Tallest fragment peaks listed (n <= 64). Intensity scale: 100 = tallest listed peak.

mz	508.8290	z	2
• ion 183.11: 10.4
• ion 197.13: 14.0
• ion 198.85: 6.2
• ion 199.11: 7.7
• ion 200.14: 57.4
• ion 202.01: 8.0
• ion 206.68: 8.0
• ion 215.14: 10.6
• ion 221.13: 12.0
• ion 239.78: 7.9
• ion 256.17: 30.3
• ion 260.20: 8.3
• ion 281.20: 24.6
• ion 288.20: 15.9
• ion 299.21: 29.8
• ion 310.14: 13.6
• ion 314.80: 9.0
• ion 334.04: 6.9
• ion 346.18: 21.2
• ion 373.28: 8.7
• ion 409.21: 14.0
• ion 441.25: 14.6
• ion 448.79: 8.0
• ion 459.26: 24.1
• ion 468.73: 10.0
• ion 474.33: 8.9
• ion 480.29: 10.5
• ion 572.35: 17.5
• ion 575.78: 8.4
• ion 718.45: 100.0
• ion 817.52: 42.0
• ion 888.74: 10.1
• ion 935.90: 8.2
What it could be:
* AKVPFTLLK: 99%
Calculated monoisotopic mass: 1015.6430 Da; Error: +0.4 ppm; Explained intensity: 64%; Bond coverage: 5 of 8; Source protein: Protoporphyrinogen oxidase, putative (CT1898, Q8KB91); Position in protein: 87-95; Protein's organism: Chlorobaculum tepidum; Measured neutral mass: 1015.643 Da
Fragment matches: 260.20 = y2, 373.28 = y3, 474.33 = y4, 718.45 = y6, 817.52 = y7, 200.14 = b2, 299.21 = b3, 183.11 = b2-NH3, 281.20 = b3-H2O, 197.13 = internal VP, 215.14 = internal TL, 346.18 = internal PFT, 459.26 = internal PFTL, 572.35 = internal PFTLL

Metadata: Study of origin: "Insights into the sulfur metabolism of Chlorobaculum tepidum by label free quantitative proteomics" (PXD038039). Organism: Chlorobaculum tepidum TLS. Lysis in S-TRAP buffer, TCEP/IAA, S-TRAP digestion, C18 desalting; nanoLC (C18, 45 min gradient for globules, 180 min for cells) on Orbitrap Fusion Lumos, DDA, HCD. Sample conditions: material: extracellular sulfur globules; time: 20 hours post incubation. The digest was prepared with trypsin. The peptide ions were fragmented by HCD.